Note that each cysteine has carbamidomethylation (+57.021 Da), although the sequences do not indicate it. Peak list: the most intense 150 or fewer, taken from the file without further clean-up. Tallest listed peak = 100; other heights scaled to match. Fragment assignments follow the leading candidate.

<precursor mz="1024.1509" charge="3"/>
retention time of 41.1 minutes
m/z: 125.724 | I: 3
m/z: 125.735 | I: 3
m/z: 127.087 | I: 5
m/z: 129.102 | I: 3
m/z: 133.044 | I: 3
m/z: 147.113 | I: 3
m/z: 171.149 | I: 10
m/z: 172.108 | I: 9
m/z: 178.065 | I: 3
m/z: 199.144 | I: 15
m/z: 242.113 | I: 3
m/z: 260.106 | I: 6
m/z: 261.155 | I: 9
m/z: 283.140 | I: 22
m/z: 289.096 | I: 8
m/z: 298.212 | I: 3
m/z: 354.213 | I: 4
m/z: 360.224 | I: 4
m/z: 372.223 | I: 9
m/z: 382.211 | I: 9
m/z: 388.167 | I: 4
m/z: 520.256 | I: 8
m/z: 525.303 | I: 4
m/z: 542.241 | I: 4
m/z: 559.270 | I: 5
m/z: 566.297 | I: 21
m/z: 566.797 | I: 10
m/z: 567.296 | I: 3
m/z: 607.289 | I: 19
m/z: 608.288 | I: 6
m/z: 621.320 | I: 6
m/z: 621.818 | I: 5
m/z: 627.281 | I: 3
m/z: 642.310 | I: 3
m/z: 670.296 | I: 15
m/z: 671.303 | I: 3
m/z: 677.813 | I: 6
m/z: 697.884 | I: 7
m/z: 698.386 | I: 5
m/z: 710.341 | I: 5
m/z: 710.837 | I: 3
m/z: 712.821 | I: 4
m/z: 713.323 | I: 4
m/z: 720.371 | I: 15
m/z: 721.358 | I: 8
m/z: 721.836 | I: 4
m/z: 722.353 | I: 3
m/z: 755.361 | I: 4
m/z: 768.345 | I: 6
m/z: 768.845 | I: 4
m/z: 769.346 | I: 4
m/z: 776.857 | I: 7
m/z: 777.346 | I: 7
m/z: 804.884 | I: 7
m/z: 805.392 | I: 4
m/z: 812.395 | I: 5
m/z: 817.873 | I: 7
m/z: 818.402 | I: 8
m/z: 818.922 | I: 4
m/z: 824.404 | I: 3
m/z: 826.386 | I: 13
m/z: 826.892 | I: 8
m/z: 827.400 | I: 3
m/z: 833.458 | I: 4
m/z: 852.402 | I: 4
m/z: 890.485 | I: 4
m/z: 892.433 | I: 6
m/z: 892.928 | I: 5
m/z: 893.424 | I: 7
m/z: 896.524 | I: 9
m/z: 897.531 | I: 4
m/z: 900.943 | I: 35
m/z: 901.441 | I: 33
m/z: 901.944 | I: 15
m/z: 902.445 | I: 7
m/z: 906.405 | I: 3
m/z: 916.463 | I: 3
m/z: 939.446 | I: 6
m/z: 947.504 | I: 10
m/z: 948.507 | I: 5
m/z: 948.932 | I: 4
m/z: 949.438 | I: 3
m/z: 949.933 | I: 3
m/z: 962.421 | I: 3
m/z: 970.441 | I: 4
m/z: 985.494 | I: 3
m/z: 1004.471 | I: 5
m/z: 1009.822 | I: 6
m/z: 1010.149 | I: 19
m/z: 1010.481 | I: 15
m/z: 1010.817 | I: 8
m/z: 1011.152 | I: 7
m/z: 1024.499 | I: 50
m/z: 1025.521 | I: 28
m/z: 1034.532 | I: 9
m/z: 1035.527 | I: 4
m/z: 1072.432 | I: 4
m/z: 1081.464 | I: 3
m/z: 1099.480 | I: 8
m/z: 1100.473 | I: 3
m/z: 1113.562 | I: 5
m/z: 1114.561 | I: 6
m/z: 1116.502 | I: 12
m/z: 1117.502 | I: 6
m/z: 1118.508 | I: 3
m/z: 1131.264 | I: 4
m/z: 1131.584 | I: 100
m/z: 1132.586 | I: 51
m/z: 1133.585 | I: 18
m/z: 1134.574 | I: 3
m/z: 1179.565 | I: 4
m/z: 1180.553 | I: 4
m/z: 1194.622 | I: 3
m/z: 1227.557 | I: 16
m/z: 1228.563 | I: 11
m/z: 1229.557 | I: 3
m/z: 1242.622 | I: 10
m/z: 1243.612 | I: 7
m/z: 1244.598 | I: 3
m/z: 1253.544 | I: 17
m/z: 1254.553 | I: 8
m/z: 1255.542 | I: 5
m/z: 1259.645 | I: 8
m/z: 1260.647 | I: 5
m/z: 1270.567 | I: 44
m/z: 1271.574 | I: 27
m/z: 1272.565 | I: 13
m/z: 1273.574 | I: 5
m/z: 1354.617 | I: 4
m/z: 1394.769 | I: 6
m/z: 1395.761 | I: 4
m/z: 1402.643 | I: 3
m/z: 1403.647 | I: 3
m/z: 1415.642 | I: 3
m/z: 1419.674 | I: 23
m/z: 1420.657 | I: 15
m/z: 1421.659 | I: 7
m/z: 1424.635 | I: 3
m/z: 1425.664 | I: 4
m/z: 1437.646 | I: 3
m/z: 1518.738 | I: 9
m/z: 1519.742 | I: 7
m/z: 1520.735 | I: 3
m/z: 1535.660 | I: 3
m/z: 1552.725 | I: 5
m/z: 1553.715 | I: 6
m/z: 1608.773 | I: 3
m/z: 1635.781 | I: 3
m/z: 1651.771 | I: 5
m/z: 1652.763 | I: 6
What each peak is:
147.11,y1
261.16,y2
360.22,y3
520.26,y4
607.29,y5
720.37,y6
833.46,y7
890.49,y8
947.50,y9
1034.53,y10
1131.58,y11
566.30,y11^2
1259.65,y12
1419.67,y13
710.34,y13^2
1518.74,y14
900.94,y17^2
199.14,b2
298.21,b3
852.40,b7
939.45,b8
1099.48,b9
1270.57,b10
1424.64,b12
712.82,b12^2
776.86,b13^2
1651.77,b14
826.39,b14^2
906.41,b15^2
970.44,b16^2
129.10,y1-H2O
1113.56,y11-H2O
1114.56,y11-NH3
1242.62,y12-NH3
621.32,y12-H2O^2
1402.64,y13-NH3
892.43,y17-NH3^2
1081.46,b9-H2O
1253.54,b10-NH3
627.28,b10-NH3^2
1535.66,b13-NH3
768.35,b13-NH3^2
817.87,b14-NH3^2
171.15,a2
824.40,a7
242.11,internal-PSG
260.11,internal-VC
283.14,internal-PGQ
289.10,internal-CQ
382.21,internal-PGQV
388.17,internal-VCQ
525.30,internal-PSGGIL
542.24,internal-PGQVC
670.30,internal-PGQVCQ
133.04,immonium C(cam)
566.80,y11^2 M+1
567.30,y11^2 M+2
608.29,y5 M+1
621.82,y12-H2O^2 M+1
671.30,internal-PGQVCQ M+1
710.84,y13^2 M+1
713.32,b12^2 M+1
768.85,b13-NH3^2 M+1
769.35,b13-NH3^2 M+2
826.89,b14^2 M+1
827.40,b14^2 M+2
892.93,y17-NH3^2 M+1
893.42,y17-NH3^2 M+2
901.44,y17^2 M+1
901.94,y17^2 M+2
902.45,y17^2 M+3
948.51,y9 M+1
1035.53,y10 M+1
1132.59,y11 M+1
1133.59,y11 M+2
1254.55,b10-NH3 M+1
1260.65,y12 M+1
1271.57,b10 M+1
1403.65,y13-NH3 M+1
1519.74,y14 M+1
1520.74,y14 M+2
1652.76,b14 M+1
Ranked matches:
- VVVCQEHSCK(carb)PGQVCQPSGGILSCVNK (0.90)
Monoisotopic mass: 3069.4253 Da; Share of listed intensity explained: 64%; Backbone bonds with an ion: 21 of 26; Protein match: IgGFc-binding protein (FCGBP, Q9Y6R7); Protein positions: 2817-2843; Organism: Homo sapiens; Precursor neutral mass: 3069.431 Da

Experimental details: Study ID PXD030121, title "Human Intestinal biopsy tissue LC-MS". Source species: Homo sapiens. Conditions of this sample: material: colon biopsy tissue; clinical group: severe ulcerative colitis; treatment: none (no infliximab history). Protein digestion was performed with trypsin. The fragmentation method was HCD, and the measurements were made on Orbitrap Exploris 480.